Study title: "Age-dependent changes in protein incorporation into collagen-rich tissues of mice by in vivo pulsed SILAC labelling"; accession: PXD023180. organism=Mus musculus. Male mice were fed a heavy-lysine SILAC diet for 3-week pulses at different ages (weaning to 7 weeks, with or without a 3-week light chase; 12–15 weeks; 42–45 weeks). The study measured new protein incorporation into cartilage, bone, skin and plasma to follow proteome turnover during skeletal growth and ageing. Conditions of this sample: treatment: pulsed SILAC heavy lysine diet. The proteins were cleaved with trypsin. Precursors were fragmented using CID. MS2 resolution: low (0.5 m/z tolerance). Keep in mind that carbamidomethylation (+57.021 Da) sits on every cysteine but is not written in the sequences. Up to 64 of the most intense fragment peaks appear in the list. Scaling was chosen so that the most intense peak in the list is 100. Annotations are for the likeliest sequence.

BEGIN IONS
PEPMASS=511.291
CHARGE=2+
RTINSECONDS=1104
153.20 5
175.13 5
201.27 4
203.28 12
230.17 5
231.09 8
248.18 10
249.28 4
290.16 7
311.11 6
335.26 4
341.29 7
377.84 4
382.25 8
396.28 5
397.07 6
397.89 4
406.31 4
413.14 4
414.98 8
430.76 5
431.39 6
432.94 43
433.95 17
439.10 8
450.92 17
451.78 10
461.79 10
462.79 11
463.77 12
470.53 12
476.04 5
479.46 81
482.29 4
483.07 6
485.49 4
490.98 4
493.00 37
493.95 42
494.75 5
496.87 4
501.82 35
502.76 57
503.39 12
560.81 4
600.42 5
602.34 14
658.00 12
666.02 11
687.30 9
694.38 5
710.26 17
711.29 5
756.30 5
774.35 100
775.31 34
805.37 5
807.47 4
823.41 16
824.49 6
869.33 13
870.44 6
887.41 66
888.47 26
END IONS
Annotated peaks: 153.20 (y1), 382.25 (y4), 687.30 (y7), 774.35 (y8), 887.41 (y9), 248.18 (b2), 335.26 (b3), 493.00 (b5), 869.33 (b9), 756.30 (y8-H2O), 230.17 (b2-H2O), 231.09 (b2-NH3), 710.26 (b7-NH3), 501.82 (p-H2O++), 711.29 (b7-NH3 iso1), 775.31 (y8 iso1), 888.47 (y9 iso1)
Ranked matches: {"K(+6.02)LSSAM(+15.99)SAAK(+6.02)": "very strong"}
Calculated monoisotopic mass: 1020.5676 Da
Explained intensity: 41%
Backbone bonds with an ion: 6 of 9
From protein: Malate dehydrogenase, cytoplasmic (Mdh1, P14152)
Protein positions: 239-248
Order not shown by the fragments: S4-A5, S7-A9